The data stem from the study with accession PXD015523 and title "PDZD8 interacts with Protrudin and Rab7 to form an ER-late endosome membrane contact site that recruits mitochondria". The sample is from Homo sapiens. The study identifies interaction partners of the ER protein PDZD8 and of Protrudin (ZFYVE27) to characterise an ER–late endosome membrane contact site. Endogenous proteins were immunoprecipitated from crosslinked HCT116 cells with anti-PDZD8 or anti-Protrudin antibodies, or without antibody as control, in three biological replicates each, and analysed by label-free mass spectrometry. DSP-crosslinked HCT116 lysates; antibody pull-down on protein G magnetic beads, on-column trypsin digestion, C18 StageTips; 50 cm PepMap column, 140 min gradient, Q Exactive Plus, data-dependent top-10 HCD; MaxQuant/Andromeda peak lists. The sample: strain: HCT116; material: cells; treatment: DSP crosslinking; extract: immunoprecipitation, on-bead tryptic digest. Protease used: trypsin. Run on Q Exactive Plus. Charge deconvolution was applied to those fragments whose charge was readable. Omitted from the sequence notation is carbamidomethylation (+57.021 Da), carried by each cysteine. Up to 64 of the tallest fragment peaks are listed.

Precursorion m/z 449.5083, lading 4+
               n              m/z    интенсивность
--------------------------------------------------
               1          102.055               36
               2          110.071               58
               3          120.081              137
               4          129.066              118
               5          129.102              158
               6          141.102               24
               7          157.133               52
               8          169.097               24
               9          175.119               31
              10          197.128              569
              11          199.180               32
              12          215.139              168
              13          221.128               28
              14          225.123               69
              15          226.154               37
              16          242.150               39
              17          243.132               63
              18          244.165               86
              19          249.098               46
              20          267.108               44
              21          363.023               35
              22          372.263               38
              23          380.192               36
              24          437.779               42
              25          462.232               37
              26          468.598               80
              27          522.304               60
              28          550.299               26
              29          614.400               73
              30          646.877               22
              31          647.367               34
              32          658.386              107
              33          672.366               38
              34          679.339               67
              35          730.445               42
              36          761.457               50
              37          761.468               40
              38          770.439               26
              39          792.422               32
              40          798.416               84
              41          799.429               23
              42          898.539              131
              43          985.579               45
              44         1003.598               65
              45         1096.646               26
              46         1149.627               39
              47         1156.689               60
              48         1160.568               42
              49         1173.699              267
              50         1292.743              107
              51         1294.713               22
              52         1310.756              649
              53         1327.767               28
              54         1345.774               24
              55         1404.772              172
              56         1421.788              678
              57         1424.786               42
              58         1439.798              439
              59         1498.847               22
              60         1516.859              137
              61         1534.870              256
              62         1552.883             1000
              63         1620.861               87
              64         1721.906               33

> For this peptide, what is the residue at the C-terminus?
Lysine, written K.

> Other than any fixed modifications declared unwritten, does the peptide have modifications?
No.

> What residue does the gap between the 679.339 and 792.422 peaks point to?
They sit 113.083 apart, and that matches leucine or isoleucine (L/I) (residue mass 113.084).

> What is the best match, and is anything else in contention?
EIIEHGIELFNKKPK (99%)

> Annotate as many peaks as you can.
102.055,a1
110.071,immonium H
120.081,immonium F
129.102,y1-18
215.139,a2
225.123,b2-18
226.154,y2-18
243.132,b2
244.165,y2
249.098,EH-18 internal
267.108,EH internal
372.263,y3
380.192,IEH internal
437.779,y7^2
550.299,b14^3
614.400,y5
646.877,y11-18^2
647.367,y11-17^2
679.339,b6
761.468,y6
792.422,b7
985.579,y8-18
1003.598,y8
1173.699,y10
1292.743,y11-18
1310.756,y11
1421.788,y12-18
1439.798,y12
1534.870,y13-18
1552.883,y13

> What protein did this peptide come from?
Brefeldin A-inhibited guanine nucleotide-exchange protein 2 (ARFGEF2, Q9Y6D5), residues 645 to 659.

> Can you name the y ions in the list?
y2, y3, y5, y6, y7, y8, y10, y11, y12 and y13.